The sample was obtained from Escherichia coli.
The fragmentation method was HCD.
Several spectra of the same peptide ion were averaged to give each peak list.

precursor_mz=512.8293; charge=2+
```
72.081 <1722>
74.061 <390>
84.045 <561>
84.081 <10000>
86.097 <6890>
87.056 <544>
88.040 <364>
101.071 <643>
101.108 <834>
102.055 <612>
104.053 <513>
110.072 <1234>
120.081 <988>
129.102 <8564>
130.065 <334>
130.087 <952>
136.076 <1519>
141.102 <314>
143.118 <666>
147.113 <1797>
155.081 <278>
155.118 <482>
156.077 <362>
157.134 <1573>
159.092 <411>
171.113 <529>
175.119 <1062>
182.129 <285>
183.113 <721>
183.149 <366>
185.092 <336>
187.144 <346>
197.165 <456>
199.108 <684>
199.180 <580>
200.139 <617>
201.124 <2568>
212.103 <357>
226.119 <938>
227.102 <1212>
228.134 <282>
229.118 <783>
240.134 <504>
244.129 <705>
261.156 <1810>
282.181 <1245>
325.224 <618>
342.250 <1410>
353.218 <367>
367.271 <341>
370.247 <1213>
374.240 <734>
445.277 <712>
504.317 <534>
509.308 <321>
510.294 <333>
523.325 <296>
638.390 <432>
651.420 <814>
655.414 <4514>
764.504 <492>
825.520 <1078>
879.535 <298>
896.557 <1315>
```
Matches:
- KAGIPLALNK, very high, 99%
Organism: Escherichia coli
Residues whose order the peaks leave open: G3-I4, P5-L6
Ion assignments:
mz,ion
84.081,immonium K-NH3
86.097,immonium L/I
87.056,immonium N
101.108,a1
129.102,y1-H2O
130.087,y1-NH3
147.113,y1
182.129,b2-H2O
183.113,b2-NH3
200.139,b2
240.134,b3-NH3
244.129,y2-NH3
261.156,y2
282.181,b6-NH3++
342.250,a4
353.218,b4-NH3
370.247,b4
374.240,y3
445.277,y4
504.317,parent-NH3++
509.308,int PLALN
638.390,y6-NH3
651.420,b7
655.414,y6
764.504,b8
825.520,y8
879.535,y9-NH3
896.557,y9